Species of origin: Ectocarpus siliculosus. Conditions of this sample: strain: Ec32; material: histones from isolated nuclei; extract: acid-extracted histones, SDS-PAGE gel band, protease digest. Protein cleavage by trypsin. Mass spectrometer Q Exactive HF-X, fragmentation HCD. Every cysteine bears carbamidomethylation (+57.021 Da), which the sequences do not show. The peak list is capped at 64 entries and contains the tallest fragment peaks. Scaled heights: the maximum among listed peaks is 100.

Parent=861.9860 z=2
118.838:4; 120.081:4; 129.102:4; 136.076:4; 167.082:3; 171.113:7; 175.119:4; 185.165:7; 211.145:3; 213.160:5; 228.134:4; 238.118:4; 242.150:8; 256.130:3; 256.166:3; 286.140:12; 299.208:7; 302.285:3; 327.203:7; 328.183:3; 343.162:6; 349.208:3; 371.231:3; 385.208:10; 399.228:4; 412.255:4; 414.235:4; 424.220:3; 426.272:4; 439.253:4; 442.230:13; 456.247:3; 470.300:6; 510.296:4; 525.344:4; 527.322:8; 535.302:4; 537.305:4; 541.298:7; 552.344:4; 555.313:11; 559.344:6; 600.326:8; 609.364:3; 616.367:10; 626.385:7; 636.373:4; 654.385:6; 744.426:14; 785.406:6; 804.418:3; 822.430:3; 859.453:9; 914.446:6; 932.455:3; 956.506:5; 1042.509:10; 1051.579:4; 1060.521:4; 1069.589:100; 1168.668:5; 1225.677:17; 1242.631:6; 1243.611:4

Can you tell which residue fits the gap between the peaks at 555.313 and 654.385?
Observed difference: 99.072. Matching residue: valine (V). Residue mass: 99.068.

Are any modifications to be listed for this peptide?
Negative.

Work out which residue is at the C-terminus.
It is lysine (K).

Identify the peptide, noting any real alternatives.
VLDGLGVPIDGAGPLTTK
Probability: 99%

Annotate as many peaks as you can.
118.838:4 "none"; 120.081:4 "none"; 129.102:4 "y1-18"; 136.076:4 "none"; 167.082:3 "none"; 171.113:7 "GL internal"; 175.119:4 "none"; 185.165:7 "a2"; 211.145:3 "PI internal"; 213.160:5 "b2"; 228.134:4 "GLG internal"; 238.118:4 "none"; 242.150:8 "none"; 256.130:3 "none"; 256.166:3 "none"; 286.140:12 "LDG internal"; 299.208:7 "none"; 302.285:3 "none"; 327.203:7 "GLGV internal"; 328.183:3 "b3"; 343.162:6 "DGLG internal"; 349.208:3 "y3"; 371.231:3 "none"; 385.208:10 "b4"; 399.228:4 "none"; 412.255:4 "none"; 414.235:4 "none"; 424.220:3 "none"; 426.272:4 "none"; 439.253:4 "none"; 442.230:13 "none"; 456.247:3 "none"; 470.300:6 "none"; 510.296:4 "none"; 525.344:4 "none"; 527.322:8 "a6"; 535.302:4 "y11^2+"; 537.305:4 "b6-18"; 541.298:7 "none"; 552.344:4 "none"; 555.313:11 "b6"; 559.344:6 "y5"; 600.326:8 "none"; 609.364:3 "none"; 616.367:10 "y6"; 626.385:7 "a7"; 636.373:4 "b7-18"; 654.385:6 "b7"; 744.426:14 "y8"; 785.406:6 "none"; 804.418:3 "none"; 822.430:3 "none"; 859.453:9 "y9"; 914.446:6 "none"; 932.455:3 "none"; 956.506:5 "none"; 1042.509:10 "none"; 1051.579:4 "y11-18"; 1060.521:4 "none"; 1069.589:100 "y11"; 1168.668:5 "y12"; 1225.677:17 "y13"; 1242.631:6 "none"; 1243.611:4 "none"